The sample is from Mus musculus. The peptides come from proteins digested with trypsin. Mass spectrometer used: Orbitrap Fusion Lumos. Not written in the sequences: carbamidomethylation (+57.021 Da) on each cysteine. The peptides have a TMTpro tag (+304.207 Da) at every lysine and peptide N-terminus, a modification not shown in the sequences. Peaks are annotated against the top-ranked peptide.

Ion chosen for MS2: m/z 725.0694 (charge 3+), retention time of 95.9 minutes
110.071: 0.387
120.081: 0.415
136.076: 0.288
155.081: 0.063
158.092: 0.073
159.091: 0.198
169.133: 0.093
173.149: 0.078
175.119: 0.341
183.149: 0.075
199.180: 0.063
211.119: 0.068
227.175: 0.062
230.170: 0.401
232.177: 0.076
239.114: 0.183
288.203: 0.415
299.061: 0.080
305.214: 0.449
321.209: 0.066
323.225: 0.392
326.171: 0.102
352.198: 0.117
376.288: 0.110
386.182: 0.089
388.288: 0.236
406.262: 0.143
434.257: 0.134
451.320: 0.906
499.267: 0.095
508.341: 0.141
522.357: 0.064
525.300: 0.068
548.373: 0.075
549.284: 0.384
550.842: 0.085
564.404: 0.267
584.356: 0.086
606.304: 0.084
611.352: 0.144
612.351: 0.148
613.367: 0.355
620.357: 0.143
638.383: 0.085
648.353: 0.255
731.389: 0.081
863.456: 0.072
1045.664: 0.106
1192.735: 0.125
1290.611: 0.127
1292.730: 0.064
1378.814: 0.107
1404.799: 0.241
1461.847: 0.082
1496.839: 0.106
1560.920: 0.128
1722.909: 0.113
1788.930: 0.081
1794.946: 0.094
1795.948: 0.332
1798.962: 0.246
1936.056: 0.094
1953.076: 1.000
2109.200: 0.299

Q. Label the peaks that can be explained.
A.
- y1 +R, 175.119
- y2 +L, 288.203
- y5 +PVE, 613.367
- y6 +K, 1045.664
- y7 +F, 1192.735
- y8 +W, 1378.814
- b1 +E, 434.257
- b2 +D, 549.284
- b3 +V, 648.353
- y1-17, 158.092
- y9-64, 1461.847
- y10-64, 1560.920
- y11-17, 1722.909
- b4-64, 731.389
- b7-64, 1496.839
- a1, 406.262
- a3, 620.357
- internal-PVE, 326.171
- F immonium, 120.081
- W immonium, 159.091
- tag ion, 305.214

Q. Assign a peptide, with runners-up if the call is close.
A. EDVM(ox)WFKPVELR (confidence 0.99)

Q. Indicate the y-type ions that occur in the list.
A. y1, y2, y5, y6, y7 and y8.

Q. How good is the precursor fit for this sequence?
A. That is an error of -1.6 ppm, since the calculated m/z is 725.0706.

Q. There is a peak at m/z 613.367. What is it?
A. m/z 613.367 = y5; the last 5 residues (PVELR), charge 1+.